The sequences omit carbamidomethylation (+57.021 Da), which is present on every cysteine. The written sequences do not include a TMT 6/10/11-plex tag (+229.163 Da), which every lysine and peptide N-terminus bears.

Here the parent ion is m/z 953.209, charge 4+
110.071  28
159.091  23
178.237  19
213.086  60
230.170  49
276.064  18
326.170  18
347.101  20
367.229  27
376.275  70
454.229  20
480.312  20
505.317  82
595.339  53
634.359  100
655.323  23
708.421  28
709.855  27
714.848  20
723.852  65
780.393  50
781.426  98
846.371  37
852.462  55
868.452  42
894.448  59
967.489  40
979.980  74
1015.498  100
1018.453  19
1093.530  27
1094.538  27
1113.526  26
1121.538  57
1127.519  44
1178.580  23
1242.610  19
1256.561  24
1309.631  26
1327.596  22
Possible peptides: {"HIDICPENTHILDGNAPDLQAECDAFEEK": "99%"}
Chemical formula: C157[13C]8H255N41[15N]2O56S2 | Monoisotopic mass: 3808.8078 Da | Matched intensity: 87% | Backbone bonds with an ion: 22 of 28 | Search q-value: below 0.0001 | Protein: Glucosamine-6-phosphate isomerase (GNPDA1, A0ABI8AIC2) | Taxon: Felis catus
Peak labels: 110.071 is imm H, 213.086 is internal PD, 230.170 is cleaved tag, 276.064 is internal CD, 326.170 is internal PDL, 347.101 is internal CDA, 367.229 is b1, 376.275 is y1, 454.229 is internal PDLQ, 480.312 is b2, 505.317 is y2, 595.339 is b3, 634.359 is y3, 655.323 is b9^2+, 708.421 is b4, 714.848 is b10-H2O^2+, 723.852 is b10^2+, 780.393 is b11^2+, 781.426 is y4, 852.462 is y5, 868.452 is b5, 894.448 is b13^2+, 967.489 is y6, 979.980 is b15^2+, 1015.498 is b16^2+, 1094.538 is b7, 1121.538 is b18^2+, 1127.519 is y7, 1256.561 is y8, 1309.631 is b9, 1327.596 is y9

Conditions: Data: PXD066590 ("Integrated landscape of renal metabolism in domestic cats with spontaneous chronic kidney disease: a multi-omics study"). Sampled organism(s): Felis catus. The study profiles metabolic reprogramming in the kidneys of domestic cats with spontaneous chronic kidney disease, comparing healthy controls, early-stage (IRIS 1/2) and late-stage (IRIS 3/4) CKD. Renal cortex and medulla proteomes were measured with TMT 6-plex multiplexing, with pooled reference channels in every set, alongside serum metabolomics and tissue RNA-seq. Sample details: material: kidney cortex. Digestion of the proteins employed trypsin. Data were collected on Orbitrap Fusion Lumos.